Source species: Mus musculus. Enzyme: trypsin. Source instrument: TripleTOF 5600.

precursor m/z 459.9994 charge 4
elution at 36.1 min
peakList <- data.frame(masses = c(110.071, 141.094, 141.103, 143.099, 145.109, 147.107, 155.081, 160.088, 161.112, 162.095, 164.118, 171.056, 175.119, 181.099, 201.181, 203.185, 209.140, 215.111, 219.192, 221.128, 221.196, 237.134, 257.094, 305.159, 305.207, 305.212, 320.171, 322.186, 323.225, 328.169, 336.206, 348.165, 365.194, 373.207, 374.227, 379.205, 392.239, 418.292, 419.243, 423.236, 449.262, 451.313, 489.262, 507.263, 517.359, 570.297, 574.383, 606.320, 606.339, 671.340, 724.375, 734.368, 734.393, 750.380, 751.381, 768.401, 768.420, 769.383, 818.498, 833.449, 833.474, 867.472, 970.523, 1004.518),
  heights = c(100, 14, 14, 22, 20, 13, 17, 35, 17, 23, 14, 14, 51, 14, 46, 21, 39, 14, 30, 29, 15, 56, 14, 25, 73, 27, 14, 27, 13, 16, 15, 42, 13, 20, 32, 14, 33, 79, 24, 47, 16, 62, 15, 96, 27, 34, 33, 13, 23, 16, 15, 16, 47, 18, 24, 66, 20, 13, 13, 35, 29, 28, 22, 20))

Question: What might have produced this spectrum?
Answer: [iTRAQ8plex]-SDVQVHVPTFTFR (near certain)

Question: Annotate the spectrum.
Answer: 110.071 Imm-H | 175.119 y1 | 305.159 y2-NH3 | 305.212 cleaved tag | 322.186 y2 | 365.194 QVH internal | 392.239 b1 | 423.236 y3 | 489.262 b2-H2O | 507.263 b2 | 570.297 y4 | 606.339 b3 | 671.340 y5 | 734.393 b4 | 750.380 y6-H2O | 751.381 y6-NH3 | 768.401 y6 | 833.474 b5 | 867.472 y7 | 970.523 b6 | 1004.518 y8

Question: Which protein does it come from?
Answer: Interferon-inducible double-stranded RNA-dependent protein kinase activator A (Prkra, Q9WTX2), residues 57 to 69.